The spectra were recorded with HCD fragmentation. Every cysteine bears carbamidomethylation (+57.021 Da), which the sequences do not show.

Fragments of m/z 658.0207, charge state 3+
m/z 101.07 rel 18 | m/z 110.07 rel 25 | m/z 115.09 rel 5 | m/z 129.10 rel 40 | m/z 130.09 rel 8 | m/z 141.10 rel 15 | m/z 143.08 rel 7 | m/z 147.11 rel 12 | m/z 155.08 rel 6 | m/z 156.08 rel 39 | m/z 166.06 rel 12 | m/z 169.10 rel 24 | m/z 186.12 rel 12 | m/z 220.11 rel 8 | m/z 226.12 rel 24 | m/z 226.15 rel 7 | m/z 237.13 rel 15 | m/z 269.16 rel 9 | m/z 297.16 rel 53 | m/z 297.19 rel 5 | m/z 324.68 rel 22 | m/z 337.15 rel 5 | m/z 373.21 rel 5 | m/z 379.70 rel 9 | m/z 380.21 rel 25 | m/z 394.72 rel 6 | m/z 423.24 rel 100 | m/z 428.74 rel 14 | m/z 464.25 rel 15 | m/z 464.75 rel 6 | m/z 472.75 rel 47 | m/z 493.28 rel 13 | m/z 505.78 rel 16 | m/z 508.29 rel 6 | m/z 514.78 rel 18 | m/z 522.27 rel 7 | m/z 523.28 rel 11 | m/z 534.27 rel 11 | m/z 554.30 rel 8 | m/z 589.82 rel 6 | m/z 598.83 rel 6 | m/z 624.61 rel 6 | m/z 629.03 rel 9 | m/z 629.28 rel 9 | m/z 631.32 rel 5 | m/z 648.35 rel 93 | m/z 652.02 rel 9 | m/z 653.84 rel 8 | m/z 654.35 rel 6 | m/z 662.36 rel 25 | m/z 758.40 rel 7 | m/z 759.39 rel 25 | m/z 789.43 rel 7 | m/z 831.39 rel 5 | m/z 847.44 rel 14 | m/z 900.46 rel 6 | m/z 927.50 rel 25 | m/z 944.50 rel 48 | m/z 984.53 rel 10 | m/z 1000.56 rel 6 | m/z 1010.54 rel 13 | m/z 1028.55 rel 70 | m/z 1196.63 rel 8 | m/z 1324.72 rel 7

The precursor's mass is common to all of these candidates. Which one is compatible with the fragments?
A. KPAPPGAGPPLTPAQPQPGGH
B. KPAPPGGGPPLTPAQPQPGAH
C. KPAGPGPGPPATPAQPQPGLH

Candidate C: KPAGPGPGPPATPAQPQPGLH. b and y ions that find a matching peak: 3 for A, 6 for B and 21 for C.

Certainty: 0.99
Assignments: 156.08 y1, 269.16 y2, 423.24 y4, 648.35 y6, 324.68 y6^2+, 847.44 y8, 944.50 y9, 472.75 y9^2+, 523.28 y10^2+, 226.15 b2, 297.19 b3, 508.29 b6, 662.36 b8, 380.21 b9^2+, 428.74 b10^2+, 927.50 b11, 464.25 b11^2+, 1028.55 b12, 514.78 b12^2+, 1196.63 b14, 598.83 b14^2+, 534.27 y5-17, 631.32 y6-17, 759.39 y7-17, 169.10 b4-17^2+, 1010.54 b12-18, 505.78 b12-18^2+, 554.30 b13-18^2+, 589.82 b14-18^2+, 653.84 b15-18^2+, 1000.56 a12, 652.02 precursor-18^3+, 155.08 internal GP, 226.12 internal QP, 297.16 internal PAQ, 493.28 internal PQPGL, 522.27 internal PAQPQ, 101.07 immonium Q, 110.07 immonium H